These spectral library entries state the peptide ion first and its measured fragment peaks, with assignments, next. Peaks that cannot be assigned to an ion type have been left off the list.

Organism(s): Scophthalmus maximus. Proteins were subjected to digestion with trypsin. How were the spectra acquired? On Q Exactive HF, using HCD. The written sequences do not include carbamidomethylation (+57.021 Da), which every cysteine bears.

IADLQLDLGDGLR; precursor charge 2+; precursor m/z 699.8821
157.133 29 a2
175.119 19 y1
185.128 31 b2
201.123 21 internal-DL-CO
229.118 17 internal-DL
242.150 18 internal-LQ
300.155 92 b3
345.225 31 y3
357.177 14 internal-DLQ
385.245 19 a4
413.238 13 b4
428.214 14 internal-ADLQ
484.761 6 y9-H2O^2
517.272 31 y5
524.275 8 b5-NH3
541.302 18 b5
630.357 36 y6
690.870 8 precursor-H2O^2
745.383 77 y7
751.396 7 b7-H2O
769.401 6 b7
858.469 100 y8
968.509 8 y9-H2O
969.504 18 y9-NH3
986.526 79 y9
1054.539 23 b10
1099.614 21 y10
1197.608 5 y11-NH3
1214.635 40 y11
Est. probability: 99%

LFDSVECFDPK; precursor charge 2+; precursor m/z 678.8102
120.081 100 imm F
129.103 27 y1-H2O
130.086 10 y1-NH3
147.113 23 y1
233.165 81 a2
244.165 64 y2
261.159 21 b2
795.328 29 y6
981.441 29 y8
1096.446 69 y9
Est. probability: 99%

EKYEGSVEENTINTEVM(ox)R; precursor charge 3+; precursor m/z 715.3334
136.076 6 imm Y
175.119 10 y1
216.099 9 internal-NT
240.134 19 b2-H2O
374.176 5 y6-H2O^2
374.673 7 y6-NH3^2
421.219 15 y3
486.267 5 y4-CH4SO
532.243 7 b4-H2O
550.262 19 y4
587.316 8 y5-CH4SO
624.770 18 b11-H2O^2
633.779 10 b11^2
651.313 28 y5
667.811 9 y11-NH3^2
676.302 5 y11^2
694.317 5 b6
701.357 50 y6-CH4SO
747.346 11 b13^2
748.334 19 y6-NH3
765.356 100 y6
775.363 9 b7-H2O
776.352 6 b7-NH3
793.374 7 b7
814.443 8 y7-CH4SO
861.421 7 y7-NH3
878.441 23 y7
904.405 6 b8-H2O
922.415 10 b8
979.475 6 y8
1051.458 10 b9
1093.522 5 y9
1147.497 4 b10-H2O
1165.510 8 b10
1248.538 14 b11-H2O
1266.553 14 b11
Est. probability: 99%

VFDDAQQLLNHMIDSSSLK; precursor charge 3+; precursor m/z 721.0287
110.071 24 imm H
120.081 100 imm F
129.102 37 y1-H2O
130.086 13 y1-NH3
147.113 28 y1
219.149 53 a2
247.144 17 b2
521.295 10 y5
807.417 13 y14^2
900.451 15 y16^2
949.465 10 y17-NH3^2
957.969 52 y17^2
1017.506 14 y9
1031.502 18 y18^2
1131.548 10 y10
1244.634 10 y11
Est. probability: 99%

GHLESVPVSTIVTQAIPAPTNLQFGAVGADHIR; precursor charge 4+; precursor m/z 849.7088
120.081 5 imm F
141.102 3 internal-PA-CO
169.097 4 internal-PA
169.134 3 internal-VP-CO
175.119 4 y1
195.088 4 b2
197.129 3 internal-VP
230.113 6 internal-TQ
301.152 8 internal-TQA
360.685 4 b7^2
410.223 3 b8^2
425.262 5 y3
437.215 3 b4
495.255 9 b10-H2O^2
551.799 12 b11-H2O^2
560.804 5 b11^2
594.321 4 internal-PAPTNL
605.304 8 b6-H2O
610.341 6 b12^2
611.337 3 y5
623.314 14 b6
651.857 5 b13-H2O^2
660.868 5 b13^2
668.345 8 y6
751.404 5 b15-H2O^2
760.410 9 b15^2
767.419 6 y7
789.912 3 y15-NH3^2
798.419 30 y15^2
819.439 4 b8
833.940 5 y16^2
838.454 3 y8
873.455 3 y17-H2O^2
873.955 6 y17-NH3^2
882.464 100 y17^2
895.474 10 y9
939.006 21 y18^2
974.524 6 y19^2
989.506 10 b10-H2O
1007.516 8 b10
1038.555 3 y20^2
1042.539 9 y10
1089.080 4 y21^2
1089.584 6 y21^2 M+1
1102.586 5 b11-H2O
1120.594 6 b11
1138.598 3 y22^2
1170.596 9 y11
1219.665 5 b12
1283.702 4 y12
1595.839 4 y15
1763.927 6 y17
Est. probability: 99%